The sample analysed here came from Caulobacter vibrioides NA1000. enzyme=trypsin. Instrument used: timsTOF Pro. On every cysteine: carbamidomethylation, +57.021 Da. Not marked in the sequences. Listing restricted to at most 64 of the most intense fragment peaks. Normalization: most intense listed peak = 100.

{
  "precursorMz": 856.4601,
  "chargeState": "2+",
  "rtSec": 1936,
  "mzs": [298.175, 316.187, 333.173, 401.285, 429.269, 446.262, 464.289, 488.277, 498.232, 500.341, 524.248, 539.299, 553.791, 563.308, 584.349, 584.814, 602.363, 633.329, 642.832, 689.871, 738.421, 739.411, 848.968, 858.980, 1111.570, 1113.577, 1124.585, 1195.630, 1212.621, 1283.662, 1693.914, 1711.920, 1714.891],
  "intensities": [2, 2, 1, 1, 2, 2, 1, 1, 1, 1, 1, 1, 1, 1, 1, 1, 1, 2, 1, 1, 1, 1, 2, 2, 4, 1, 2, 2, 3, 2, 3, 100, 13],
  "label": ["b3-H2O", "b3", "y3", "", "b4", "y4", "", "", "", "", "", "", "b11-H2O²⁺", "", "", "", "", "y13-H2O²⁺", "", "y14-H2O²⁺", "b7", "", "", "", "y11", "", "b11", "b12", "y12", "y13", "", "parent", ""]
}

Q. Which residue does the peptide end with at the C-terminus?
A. K, that is, lysine.

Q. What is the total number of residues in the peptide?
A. Peptide length = 17 residues.

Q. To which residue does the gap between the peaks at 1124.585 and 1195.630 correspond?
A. Gap: 71.045 | Match: alanine (A) | Residue mass: 71.037

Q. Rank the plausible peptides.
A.
- TTLIATHSEAVAALADK [very strong]

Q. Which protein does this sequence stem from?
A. ABC transporter, ATP-binding protein cydD (cydD, A0A0H3C5L2), residues 526 to 542.

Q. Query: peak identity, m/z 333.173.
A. The peak at m/z 333.173 comes from y3, that is, the last 3 residues (ADK), charge 1+.

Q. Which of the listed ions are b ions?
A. b3, b4, b7, b11 and b12.